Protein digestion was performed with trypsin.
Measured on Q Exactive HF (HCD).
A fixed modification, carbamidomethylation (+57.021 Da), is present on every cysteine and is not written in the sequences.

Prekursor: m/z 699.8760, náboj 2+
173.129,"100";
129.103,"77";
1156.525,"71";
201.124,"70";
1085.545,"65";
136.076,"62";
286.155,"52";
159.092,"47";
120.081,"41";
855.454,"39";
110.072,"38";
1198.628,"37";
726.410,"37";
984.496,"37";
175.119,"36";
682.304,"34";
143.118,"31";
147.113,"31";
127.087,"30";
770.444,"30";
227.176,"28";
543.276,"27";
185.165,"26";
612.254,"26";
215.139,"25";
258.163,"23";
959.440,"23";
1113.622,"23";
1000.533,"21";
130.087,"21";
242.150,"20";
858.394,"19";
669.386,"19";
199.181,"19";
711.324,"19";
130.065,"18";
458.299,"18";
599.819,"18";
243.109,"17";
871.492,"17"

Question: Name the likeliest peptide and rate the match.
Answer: {"SILTEEGHLMIR": "very strong, 99%"}

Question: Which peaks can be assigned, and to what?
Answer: a2+ = 173.13 | b2+ = 201.12 | y9+ = 1085.55 | y7+ = 855.45 | imm H = 110.07 | y10+ = 1198.63 | y6+ = 726.41 | y8+ = 984.50 | y1+ = 175.12 | y9++ = 543.28 | y5+ = 669.39 | y10++ = 599.82

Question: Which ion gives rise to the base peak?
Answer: m/z 173.129 corresponds to a2+, i.e. the first 2 residues (SI), charge 1+, minus CO.

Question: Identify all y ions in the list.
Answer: y1, y5, y6, y7, y8, y9 and y10.

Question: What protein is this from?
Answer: Multifunctional tryptophan biosynthesis protein (TRP3, P00937), residues 184 to 195.

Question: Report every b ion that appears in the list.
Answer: b2.